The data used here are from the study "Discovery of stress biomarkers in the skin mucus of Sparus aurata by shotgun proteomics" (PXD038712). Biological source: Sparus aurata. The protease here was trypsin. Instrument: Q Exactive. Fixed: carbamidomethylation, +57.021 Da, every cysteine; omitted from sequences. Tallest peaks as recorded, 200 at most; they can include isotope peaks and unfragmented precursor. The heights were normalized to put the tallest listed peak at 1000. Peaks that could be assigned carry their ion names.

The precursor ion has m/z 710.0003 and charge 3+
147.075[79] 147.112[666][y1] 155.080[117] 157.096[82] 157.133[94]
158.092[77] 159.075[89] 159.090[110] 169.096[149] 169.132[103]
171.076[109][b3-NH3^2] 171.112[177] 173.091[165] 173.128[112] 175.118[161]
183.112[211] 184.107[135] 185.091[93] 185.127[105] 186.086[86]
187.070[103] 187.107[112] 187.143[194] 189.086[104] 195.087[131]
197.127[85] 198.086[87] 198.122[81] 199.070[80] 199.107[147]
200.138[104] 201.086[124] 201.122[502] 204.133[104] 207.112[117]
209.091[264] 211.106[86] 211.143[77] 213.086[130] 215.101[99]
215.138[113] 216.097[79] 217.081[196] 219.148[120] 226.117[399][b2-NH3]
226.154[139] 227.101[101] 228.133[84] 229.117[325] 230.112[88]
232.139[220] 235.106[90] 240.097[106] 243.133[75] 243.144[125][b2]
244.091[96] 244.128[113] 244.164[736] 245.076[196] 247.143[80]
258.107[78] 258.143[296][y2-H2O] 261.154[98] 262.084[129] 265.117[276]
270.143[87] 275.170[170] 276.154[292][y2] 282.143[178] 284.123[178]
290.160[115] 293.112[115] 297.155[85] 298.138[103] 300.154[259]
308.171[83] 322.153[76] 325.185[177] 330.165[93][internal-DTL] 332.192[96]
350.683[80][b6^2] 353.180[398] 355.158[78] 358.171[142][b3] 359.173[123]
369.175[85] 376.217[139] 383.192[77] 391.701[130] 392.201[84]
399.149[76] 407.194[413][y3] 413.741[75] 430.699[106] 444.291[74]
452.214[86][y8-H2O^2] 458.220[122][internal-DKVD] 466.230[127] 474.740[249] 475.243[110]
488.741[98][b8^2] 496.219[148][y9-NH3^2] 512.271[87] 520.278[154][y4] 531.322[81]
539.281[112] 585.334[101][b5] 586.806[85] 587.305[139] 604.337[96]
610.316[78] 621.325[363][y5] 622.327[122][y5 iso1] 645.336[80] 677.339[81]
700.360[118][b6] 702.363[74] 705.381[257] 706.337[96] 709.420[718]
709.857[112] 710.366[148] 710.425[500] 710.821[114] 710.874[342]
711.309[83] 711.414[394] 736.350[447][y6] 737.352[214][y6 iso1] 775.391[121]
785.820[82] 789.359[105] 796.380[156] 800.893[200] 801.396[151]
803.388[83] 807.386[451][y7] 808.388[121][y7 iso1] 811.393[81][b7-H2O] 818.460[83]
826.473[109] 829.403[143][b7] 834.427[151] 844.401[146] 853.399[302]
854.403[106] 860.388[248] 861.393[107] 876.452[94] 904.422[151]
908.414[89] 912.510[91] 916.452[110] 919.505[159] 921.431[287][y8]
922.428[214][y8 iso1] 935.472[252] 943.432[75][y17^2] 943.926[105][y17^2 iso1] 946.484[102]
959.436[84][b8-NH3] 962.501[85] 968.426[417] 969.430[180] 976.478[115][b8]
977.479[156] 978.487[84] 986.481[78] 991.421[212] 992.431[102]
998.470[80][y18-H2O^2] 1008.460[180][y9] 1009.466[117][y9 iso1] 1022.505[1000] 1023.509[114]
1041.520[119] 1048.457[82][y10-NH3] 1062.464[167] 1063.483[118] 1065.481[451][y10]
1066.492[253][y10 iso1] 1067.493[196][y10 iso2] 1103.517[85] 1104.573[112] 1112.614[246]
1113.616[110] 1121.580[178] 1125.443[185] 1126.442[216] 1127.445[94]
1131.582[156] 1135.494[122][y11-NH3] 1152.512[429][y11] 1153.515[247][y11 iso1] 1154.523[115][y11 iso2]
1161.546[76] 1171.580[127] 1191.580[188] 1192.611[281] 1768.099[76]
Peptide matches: {"NKDKVDEFSGSNADTLMEK": "almost certain, 99%"}
Modified residues: none
Formula: C88H142N24O35S
Theoretical neutral mass: 2126.9790 Da
Explained intensity: 26%
Source protein: Thioredoxin (txnb, A0A671UH17)
Location: 85-103